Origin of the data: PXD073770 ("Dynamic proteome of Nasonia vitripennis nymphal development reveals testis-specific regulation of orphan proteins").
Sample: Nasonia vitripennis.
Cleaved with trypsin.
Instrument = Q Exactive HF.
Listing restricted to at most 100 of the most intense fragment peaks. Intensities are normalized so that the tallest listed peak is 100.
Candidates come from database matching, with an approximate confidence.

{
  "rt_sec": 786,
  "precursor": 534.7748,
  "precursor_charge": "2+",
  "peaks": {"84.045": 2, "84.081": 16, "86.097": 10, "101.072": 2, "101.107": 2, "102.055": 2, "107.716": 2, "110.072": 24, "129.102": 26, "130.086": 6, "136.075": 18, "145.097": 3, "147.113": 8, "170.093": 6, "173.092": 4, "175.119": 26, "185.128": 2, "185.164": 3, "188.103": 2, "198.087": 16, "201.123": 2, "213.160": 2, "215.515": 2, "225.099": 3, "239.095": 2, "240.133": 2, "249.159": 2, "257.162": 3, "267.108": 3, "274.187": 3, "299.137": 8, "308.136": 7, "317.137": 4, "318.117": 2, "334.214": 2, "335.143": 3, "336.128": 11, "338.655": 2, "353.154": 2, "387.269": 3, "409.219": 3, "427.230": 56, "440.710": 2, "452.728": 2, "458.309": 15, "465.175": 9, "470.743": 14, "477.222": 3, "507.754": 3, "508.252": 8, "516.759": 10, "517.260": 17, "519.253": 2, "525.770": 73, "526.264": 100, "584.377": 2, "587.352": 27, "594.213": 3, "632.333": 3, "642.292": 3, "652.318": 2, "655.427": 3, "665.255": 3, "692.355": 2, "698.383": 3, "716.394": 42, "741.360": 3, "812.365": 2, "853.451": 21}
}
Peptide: QSHEEAIVR
How sure: near certain, 99%
Chemical formula: C44H73N15O16
Explained intensity: 71%
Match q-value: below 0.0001
Neutral mass: 1067.535 Da
Assigned peaks: precursor-NH3^2 at 526.264, precursor-H2O^2 at 525.770, y7^2 at 427.230, y6 at 716.394, y5 at 587.352, y1 at 175.119, immonium H at 110.072, y7 at 853.451, b2-H2O at 198.087, y4 at 458.309, y8^2 at 470.743, b3-NH3 at 336.128, immonium L/I at 86.097, b4-NH3 at 465.175, b6-NH3 at 665.255, y3 at 387.269, y2 at 274.187, internal-HE at 267.108, y2-NH3 at 257.162, b3-H2O at 335.143, b5-NH3 at 594.213, y6-H2O at 698.383, internal-IV-CO at 185.164, internal-SH at 225.099, a2 at 188.103, immonium E at 102.055, internal-IV at 213.160, internal-AI at 185.128, b3 at 353.154, immonium E-H2O at 84.045, a1 at 101.072